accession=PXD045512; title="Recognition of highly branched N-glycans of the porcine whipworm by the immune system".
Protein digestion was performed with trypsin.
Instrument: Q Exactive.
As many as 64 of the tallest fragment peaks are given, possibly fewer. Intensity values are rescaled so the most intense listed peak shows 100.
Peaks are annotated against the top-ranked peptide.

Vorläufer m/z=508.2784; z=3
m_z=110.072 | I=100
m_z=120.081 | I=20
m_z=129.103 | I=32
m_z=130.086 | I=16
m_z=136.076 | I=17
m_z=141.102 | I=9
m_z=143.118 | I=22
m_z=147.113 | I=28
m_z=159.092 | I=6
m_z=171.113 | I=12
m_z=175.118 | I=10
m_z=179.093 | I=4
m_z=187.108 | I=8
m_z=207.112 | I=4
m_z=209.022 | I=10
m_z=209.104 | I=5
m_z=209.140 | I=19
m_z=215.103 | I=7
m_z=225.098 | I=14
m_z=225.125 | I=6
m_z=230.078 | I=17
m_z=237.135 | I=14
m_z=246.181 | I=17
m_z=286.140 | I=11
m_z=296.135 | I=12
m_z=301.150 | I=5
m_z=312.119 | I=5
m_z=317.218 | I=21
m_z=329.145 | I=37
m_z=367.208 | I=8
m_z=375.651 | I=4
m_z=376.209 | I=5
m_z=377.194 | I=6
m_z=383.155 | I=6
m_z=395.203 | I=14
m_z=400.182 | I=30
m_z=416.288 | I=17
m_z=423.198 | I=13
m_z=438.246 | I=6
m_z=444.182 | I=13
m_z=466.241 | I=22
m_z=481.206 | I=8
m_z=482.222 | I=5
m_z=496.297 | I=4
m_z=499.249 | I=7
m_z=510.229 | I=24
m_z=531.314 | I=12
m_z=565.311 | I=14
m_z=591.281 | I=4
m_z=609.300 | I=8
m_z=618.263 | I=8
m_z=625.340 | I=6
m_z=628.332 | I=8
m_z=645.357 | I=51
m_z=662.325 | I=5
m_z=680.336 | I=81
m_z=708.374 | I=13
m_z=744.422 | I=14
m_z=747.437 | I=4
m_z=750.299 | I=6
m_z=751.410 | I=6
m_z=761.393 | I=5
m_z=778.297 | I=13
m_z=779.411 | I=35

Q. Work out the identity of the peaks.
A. y1 147.113, y2 246.181, y3 317.218, y4 416.288, y5 531.314, y6 645.357, y7 744.422, b2 171.113, b4 395.203, b5 466.241, b6 565.311, b7 680.336, b8 779.411, y1-H2O 129.103, y1-NH3 130.086, y6-NH3 628.332, b4-H2O 377.194, b7-H2O 662.325, b8-H2O 761.393, a2 143.118, a4 367.208, a5 438.246, a8 751.410, VS internal 187.108, HA internal 209.104, VD internal 215.103, SH internal 225.098, ND internal 230.078, AVD internal 286.140, SHA internal 296.135, VND internal 329.145, NDVA internal 400.182, HAVD internal 423.198, immonium H 110.072

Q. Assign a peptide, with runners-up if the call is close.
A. AVSHAVDVVNDVAVK [99%]